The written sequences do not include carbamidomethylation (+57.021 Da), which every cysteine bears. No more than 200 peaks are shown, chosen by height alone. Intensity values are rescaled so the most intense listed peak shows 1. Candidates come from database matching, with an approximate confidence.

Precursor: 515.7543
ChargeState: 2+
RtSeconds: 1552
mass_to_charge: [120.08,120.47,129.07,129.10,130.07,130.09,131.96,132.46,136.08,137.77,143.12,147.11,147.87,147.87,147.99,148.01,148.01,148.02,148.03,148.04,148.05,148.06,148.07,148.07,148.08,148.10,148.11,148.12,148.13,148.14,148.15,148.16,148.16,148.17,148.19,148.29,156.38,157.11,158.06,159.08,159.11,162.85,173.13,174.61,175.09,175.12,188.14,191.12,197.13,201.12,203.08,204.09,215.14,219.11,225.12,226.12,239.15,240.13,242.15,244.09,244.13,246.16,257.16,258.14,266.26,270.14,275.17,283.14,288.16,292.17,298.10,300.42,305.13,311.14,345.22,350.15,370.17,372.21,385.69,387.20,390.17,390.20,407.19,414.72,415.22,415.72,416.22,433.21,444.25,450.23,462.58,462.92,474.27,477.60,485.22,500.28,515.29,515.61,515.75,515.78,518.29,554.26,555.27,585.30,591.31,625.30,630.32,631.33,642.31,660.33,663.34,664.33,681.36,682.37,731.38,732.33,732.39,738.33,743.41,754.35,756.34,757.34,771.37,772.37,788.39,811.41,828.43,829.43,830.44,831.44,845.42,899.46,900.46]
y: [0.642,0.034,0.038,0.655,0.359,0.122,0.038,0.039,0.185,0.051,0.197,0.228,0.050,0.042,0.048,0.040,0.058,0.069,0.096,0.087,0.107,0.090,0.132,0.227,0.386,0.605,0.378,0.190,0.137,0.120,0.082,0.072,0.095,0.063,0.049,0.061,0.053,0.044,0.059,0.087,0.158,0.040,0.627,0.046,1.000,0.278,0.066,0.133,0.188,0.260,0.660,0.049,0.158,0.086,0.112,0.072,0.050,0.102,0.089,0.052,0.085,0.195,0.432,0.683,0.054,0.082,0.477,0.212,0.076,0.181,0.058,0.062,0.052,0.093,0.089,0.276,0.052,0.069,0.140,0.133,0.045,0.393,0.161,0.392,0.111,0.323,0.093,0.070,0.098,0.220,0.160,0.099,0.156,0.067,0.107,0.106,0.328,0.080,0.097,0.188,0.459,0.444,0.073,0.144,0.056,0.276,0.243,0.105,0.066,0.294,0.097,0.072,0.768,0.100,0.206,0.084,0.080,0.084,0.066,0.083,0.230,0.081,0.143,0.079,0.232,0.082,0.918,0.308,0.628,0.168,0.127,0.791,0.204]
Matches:
#1 MAFYKDQK - high, 99%
Mods: none
Precursor mass error: -1.3 ppm
Matched intensity: 49%
Order taken from the database: none
Matched peaks: immonium F = 120.08 | y1-18 = 129.10 | y1-17 = 130.09 | immonium Y = 136.08 | y1 = 147.11 | a2 = 175.09 | AF-28 internal = 191.12 | b2 = 203.08 | b2+i = 204.09 | AF internal = 219.11 | DQ internal = 244.09 | KD internal = 244.13 | y2-18 = 257.16 | y2-17 = 258.14 | y2 = 275.17 | FY-28 internal = 283.14 | YK internal = 292.17 | FY internal = 311.14 | b3 = 350.15 | y3 = 390.20 | YKD internal = 407.19 | y6^2 = 414.72 | y6^2+i = 415.22 | y7^2 = 450.23 | y4-18 = 500.28 | y4 = 518.29 | FYKD internal = 554.26 | y5-18 = 663.34 | y5-17 = 664.33 | y5 = 681.36 | y5+i = 682.37 | b6-18 = 738.33 | b6 = 756.34 | b6+i = 757.34 | y6-17 = 811.41 | y6 = 828.43 | y6+i = 829.43 | y7 = 899.46 | y7+i = 900.46

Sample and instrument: Peptides were generated by digestion with trypsin. The spectra were recorded on Orbitrap Fusion.